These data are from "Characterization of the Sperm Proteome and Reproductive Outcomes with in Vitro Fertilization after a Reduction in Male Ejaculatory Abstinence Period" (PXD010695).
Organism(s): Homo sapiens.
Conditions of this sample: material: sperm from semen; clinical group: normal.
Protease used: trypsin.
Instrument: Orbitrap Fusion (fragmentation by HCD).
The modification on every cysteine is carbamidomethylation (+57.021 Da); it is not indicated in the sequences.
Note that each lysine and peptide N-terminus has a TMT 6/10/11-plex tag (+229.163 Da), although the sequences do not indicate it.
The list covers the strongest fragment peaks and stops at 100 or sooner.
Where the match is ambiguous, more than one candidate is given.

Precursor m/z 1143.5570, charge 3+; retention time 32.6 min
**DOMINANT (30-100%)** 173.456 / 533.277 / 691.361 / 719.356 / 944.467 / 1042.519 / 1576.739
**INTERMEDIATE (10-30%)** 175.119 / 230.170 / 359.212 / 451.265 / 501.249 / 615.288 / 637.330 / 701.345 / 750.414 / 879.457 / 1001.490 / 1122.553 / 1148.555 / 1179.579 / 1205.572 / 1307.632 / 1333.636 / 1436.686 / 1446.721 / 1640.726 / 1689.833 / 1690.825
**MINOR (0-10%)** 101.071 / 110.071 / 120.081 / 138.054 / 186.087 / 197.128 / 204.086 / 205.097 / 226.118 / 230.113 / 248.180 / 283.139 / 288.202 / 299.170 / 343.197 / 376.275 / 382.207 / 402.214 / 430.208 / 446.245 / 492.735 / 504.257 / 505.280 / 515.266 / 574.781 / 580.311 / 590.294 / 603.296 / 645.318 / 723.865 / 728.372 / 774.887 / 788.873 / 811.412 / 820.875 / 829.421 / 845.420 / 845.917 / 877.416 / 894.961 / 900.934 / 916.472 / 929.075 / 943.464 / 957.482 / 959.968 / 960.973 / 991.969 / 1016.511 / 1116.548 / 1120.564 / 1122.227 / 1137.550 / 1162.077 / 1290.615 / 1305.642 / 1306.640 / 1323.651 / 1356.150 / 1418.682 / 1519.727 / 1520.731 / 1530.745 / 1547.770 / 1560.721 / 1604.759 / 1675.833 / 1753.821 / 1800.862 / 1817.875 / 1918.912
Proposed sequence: ESSWPQGFGQLTQLGM(ox)EQHYELGEYIR [99%]
Modified residues: oxidation on M16 | Elemental formula: C150[13C]4H227N38[15N]O48S | Calculated monoisotopic mass: 3427.6346 Da | Intensity explained: 76% | Backbone bonds with an ion: 24 of 26 | Protein match: Prostatic acid phosphatase (ACP3, P15309) | Organism: Homo sapiens | Measured neutral mass: 3427.649 Da
Annotation: imm. Q (101.071), imm. H (110.071), imm. F (120.081), y1 (175.119), QG internal (186.087), GF internal (205.097), PQ internal (226.118), TQ internal (230.113), cleaved tag (230.170), PQG internal (283.139), y2 (288.202), GQL internal (299.170), QLT internal (343.197), b1 (359.212), PQGF internal (430.208), b2 (446.245), y3 (451.265), a3 (505.280), b3-H2O (515.266), b3 (533.277), y4 (580.311), y9++ (590.294), PQGFGQ internal (615.288), y5 (637.330), y10-H2O++ (645.318), a4 (691.361), b4-H2O (701.345), b4 (719.356), y6 (750.414), y13-CH4SO++ (788.873), y13++ (820.875), y14-CH4SO++ (845.420), y14-CH4SO++ 13C (845.917), y14++ (877.416), y7 (879.457), a6 (916.472), b6 (944.467), y16-CH4SO++ (959.968), y16++ (991.969), b7 (1001.490), y8 (1042.519), a8 (1120.564), precursor-H2O+++ (1137.550), b8 (1148.555), y9 (1179.579), b9 (1205.572), y10-NH3 (1290.615), a10 (1305.642), a10 13C (1306.640), y10 (1307.632), b10 (1333.636), y11-H2O (1418.682), y11 (1436.686), b11 (1446.721), y12-CH4SO (1519.727), y12-CH4SO 13C (1520.731), b12-NH3 (1530.745), b12 (1547.770), y13-CH4SO (1576.739), y13 (1640.726), b13 (1675.833), y14 (1753.821), y15-CH4SO (1817.875)